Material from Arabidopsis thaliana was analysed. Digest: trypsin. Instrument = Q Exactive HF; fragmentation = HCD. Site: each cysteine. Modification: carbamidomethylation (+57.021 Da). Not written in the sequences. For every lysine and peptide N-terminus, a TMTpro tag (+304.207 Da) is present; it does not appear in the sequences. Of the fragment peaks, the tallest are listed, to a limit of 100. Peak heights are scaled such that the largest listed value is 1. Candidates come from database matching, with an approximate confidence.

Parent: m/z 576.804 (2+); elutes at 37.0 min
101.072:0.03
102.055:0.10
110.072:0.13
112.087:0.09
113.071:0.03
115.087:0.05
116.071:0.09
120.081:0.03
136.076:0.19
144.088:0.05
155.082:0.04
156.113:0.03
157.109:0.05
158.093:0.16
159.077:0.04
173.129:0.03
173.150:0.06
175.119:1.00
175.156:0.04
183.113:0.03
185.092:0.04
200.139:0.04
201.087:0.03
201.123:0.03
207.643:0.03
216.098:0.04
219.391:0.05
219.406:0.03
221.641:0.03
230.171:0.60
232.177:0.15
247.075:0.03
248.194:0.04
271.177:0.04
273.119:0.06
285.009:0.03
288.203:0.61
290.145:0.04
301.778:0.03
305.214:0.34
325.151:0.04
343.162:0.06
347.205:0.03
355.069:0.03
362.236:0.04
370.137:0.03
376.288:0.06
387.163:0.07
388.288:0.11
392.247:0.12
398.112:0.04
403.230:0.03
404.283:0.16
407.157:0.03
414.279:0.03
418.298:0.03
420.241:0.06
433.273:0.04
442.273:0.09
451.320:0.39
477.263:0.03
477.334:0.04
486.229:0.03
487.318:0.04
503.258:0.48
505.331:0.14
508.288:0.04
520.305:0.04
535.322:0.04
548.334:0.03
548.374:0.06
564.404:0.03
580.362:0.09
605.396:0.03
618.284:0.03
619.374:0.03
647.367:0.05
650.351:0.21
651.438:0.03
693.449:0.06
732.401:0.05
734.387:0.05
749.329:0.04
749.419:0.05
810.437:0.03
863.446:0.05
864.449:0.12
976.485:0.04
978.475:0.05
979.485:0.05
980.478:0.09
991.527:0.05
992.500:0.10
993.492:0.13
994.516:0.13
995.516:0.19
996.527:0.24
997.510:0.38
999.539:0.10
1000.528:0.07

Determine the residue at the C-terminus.
R, that is, arginine.

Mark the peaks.
175.119 y1 +R
290.145 y2 +D
503.258 y4 +VN
618.284 y5 +D
749.329 y6 +M
404.283 b1 +V
535.322 b2 +M
650.351 b3 +D
749.419 b4 +V
157.109 y1-H2O
158.093 y1-NH3
273.119 y2-NH3
387.163 y3-NH3
486.229 y4-NH3
376.288 a1
112.087 Imm-R-NH3
305.214 whole tag

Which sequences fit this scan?
VMDVNDR (almost certain, 99%)
Likely also present: GASVEDLR, charge 2, m/z 575.82; its peaks: y2 288.203, y3 403.230, b2 433.273, b3 520.305, b4 619.374, b6 863.446